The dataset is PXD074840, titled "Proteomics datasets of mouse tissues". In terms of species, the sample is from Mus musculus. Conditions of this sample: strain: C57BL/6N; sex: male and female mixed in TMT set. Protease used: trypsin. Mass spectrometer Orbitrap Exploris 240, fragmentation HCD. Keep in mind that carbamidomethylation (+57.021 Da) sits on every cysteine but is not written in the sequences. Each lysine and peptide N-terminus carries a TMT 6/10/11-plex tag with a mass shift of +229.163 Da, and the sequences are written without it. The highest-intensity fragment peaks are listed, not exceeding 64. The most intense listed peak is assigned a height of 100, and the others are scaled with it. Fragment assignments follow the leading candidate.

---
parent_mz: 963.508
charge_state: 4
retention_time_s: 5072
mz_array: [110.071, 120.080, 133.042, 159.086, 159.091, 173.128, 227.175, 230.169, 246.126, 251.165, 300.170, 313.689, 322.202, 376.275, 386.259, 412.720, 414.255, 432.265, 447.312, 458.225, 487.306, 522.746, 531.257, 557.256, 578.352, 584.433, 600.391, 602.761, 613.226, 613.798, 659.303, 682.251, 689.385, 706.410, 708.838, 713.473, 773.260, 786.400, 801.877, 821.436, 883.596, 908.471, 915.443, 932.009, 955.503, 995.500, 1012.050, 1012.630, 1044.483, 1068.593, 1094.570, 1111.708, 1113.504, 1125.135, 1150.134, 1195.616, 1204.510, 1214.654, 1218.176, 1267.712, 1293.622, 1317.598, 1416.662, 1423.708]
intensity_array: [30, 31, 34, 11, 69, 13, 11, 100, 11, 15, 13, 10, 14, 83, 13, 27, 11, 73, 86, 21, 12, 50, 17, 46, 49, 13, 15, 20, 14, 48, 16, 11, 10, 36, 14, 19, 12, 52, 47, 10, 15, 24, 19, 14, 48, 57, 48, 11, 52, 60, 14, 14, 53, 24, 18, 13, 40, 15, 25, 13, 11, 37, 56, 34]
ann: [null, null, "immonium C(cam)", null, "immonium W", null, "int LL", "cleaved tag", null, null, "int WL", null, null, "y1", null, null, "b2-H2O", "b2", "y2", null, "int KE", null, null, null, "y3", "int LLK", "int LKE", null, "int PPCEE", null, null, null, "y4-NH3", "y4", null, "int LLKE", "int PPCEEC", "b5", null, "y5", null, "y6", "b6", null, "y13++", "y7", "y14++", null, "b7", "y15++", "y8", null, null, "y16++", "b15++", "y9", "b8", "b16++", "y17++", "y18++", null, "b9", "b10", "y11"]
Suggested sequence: TTPPCEECIVWLLLKEPMTVSSDQMAK
Estimated probability: 99%
Modified residues: only the fixed ones | Explained intensity: 69% | Backbone bonds with an ion: 22 of 26 | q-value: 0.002 | Protein match: Carbonic anhydrase 3 (Ca3, P16015) | Species: Mus musculus | Peptide ends: one end was not made by the enzyme | Residues whose order the peaks leave open: T1-T2, P3-C5, P17-M18